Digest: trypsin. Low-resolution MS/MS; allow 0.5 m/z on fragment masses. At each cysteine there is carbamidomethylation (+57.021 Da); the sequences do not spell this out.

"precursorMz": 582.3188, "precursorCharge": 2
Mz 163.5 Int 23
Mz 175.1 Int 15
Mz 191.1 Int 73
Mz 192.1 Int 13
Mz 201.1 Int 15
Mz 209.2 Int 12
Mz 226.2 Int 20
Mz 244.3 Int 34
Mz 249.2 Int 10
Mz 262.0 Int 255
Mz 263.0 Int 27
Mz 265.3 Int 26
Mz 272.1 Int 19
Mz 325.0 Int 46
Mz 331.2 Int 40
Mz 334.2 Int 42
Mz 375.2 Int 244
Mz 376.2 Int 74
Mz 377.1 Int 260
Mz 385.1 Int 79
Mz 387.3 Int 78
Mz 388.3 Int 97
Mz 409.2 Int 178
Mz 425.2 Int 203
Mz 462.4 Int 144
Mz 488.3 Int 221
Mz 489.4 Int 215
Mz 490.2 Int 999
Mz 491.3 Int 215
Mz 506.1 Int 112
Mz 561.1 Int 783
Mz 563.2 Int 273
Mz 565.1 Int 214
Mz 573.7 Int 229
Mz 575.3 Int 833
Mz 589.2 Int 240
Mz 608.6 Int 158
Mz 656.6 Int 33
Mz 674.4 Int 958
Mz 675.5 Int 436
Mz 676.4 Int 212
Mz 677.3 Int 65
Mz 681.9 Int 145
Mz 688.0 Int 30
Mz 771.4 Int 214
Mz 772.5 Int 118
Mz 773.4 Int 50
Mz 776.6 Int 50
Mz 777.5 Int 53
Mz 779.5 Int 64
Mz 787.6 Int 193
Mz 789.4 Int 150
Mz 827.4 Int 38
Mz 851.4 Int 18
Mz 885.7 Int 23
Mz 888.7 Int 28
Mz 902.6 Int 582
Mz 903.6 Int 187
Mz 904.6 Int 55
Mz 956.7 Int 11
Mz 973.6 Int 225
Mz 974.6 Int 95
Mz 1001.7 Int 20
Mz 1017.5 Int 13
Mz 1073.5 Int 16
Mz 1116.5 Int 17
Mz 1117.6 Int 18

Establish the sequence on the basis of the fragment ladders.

Precursor record: m/z 582.3188 | charge 2+ | neutral mass 1162.623 Da.

y series, read from the C-terminus, starting from water plus a proton (19.018):
y ion 375.2: +356.2 = a stretch that the mass alone does not identify
y ion 488.3: +113.1 = L/I
y ion 575.3: +87.0 = S
y ion 674.4: +99.1 = V
y ion 787.6: +113.2 = L/I
y ion 902.6: +115.0 = D
y ion 973.6: +71.0 = A
From the final y ion to the whole peptide (MH+): 190.0 = a stretch that the mass alone does not identify

b ions: N-terminus first, starting mass one proton (1.007):
b ion 191.1: +190.1 = a stretch that the mass alone does not identify
b ion 377.1: +186.0 = a gap that fits W, or A + D, or E + G, or S + V (order open)
b ion 490.2: +113.1 = L/I
b ion 589.2: +99.0 = V
b ion 789.4: +200.2 = a gap that fits A + E, or L/I + S, or T + V (order open)
b ion 1017.5: +228.1 = a gap that fits D + L/I, or E + V, or M + P, or N + N (order open)
From the final b ion to the whole peptide (MH+ minus water): 128.1 = K/Q

What the steps support is [190.1]ADLVSL[228.1](K/Q); they leave the rest open. L is written for L/I.

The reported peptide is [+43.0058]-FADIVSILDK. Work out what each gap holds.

190.1 Da is [+43.0058]-F, whose residues add up to 190.074.
228.1 Da is LD, whose residues add up to 228.111.
Peptide mass: 1162.623 Da (calculated).

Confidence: 90%
What each peak is:
b1: 191.1
y2 or b2: 262.0
y3: 375.2
y3 M+1: 376.2
b3: 377.1
a4: 462.4
y4: 488.3
b4: 490.2
b4 M+1: 491.3
y5: 575.3
b5: 589.2
y6: 674.4
y6 M+1: 675.5
b7-H2O: 771.4
b7-H2O M+1: 772.5
y7: 787.6
b7: 789.4
y8: 902.6
y8 M+1: 903.6
y9: 973.6
y9 M+1: 974.6
b9: 1017.5